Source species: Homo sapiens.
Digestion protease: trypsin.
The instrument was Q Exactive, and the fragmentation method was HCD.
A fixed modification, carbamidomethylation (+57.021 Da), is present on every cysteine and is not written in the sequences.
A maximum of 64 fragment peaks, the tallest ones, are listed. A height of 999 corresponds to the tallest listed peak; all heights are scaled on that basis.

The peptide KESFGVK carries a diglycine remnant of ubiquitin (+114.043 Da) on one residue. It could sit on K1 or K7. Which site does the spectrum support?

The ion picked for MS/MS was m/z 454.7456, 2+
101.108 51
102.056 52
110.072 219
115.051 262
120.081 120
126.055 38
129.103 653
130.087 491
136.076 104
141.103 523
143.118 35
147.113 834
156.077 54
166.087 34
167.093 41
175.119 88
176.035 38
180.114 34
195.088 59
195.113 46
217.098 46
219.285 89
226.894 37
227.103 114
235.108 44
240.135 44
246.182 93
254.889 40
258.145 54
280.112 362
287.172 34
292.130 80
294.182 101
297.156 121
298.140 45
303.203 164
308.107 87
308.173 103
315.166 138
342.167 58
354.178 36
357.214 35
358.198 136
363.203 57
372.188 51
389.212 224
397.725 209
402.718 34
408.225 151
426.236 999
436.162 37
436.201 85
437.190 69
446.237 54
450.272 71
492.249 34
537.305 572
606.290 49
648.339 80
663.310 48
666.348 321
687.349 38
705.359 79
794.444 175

The site turns out to be K1: K[GG]ESFGVK. A fit to y1 at 147.113, y5 at 537.305 and y6 at 666.348 is obtained with K1 and not with K7.

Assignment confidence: high
Labelled peaks:
mz,ion
147.11,y1
129.10,y1-H2O
537.31,y5
130.09,y1-NH3
666.35,y6
303.20,y3
120.08,immonium F
246.18,y2
648.34,y6-H2O
292.13,internal SFG
450.27,y4
446.24,p-NH3++
102.06,immonium E
101.11,immonium K
372.19,b2
606.29,b4
663.31,b5
354.18,b2-H2O